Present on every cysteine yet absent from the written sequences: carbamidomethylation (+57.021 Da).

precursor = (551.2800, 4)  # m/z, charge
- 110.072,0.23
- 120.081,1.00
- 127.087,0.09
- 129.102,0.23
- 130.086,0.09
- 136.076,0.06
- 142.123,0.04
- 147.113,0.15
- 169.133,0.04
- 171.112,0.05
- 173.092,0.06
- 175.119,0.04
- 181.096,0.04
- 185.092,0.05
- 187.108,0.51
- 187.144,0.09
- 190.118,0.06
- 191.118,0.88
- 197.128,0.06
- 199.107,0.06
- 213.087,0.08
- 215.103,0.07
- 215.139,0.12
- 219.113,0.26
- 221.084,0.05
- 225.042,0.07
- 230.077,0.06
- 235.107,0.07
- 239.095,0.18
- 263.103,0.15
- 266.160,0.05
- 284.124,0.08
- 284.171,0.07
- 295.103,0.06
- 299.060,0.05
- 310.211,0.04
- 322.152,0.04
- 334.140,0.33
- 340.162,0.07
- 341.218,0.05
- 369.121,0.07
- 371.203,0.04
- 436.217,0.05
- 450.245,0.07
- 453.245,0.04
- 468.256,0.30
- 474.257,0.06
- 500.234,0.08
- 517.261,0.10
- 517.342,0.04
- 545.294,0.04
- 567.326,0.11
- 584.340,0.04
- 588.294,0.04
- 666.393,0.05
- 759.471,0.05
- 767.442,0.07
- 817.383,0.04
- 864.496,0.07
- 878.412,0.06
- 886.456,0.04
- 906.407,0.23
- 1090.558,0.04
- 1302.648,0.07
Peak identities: y1+ +K at 147.113; y2+ +H at 284.171; y3+ +S at 371.203; y4+ +P at 468.256; y5+ +V at 567.326; y6+ +V at 666.393; y7+ +T at 767.442; y8+ +P at 864.496; y12+++ at 453.245; b2+ +AF at 219.113; b3+ +D at 334.140; y1-H2O+ at 129.102; y1-NH3+ at 130.086; y2-H2O+ at 266.160; y4-H2O+ at 450.245; a2+ at 191.118; internal VP-CO at 169.133; internal PT-CO at 171.112; internal PT-H2O at 181.096; internal PS at 185.092; internal DV-CO at 187.108; internal VP at 197.128; internal PT at 199.107; internal PD at 213.087; internal DV at 215.103; internal FD-CO at 235.107; internal FD at 263.103; internal PDA at 284.124; internal PSH at 322.152; Imm-H at 110.072; Imm-F at 120.081
Sequences that fit:
1) AFDVPDAEAREHPTVVPSHK | 99%
Mods: none
Theoretical neutral mass: 2201.0865 Da
Precursor error: +2.0 ppm
Matched intensity: 70%
Protein match: Chloride channel CLIC-like protein 1 (CLCC1, Q96S66)
Location: 444-463
Observed mass: 2201.091 Da
Residues whose order the peaks leave open: A1-F2, V4-E8, A9-H12

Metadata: The sample was prepared from Homo sapiens. Experimental condition: strain: HEK293T; material: cells; method: Q Exactive, data-dependent MS/MS. The sample was digested using trypsin. The experiment used HCD for fragmentation.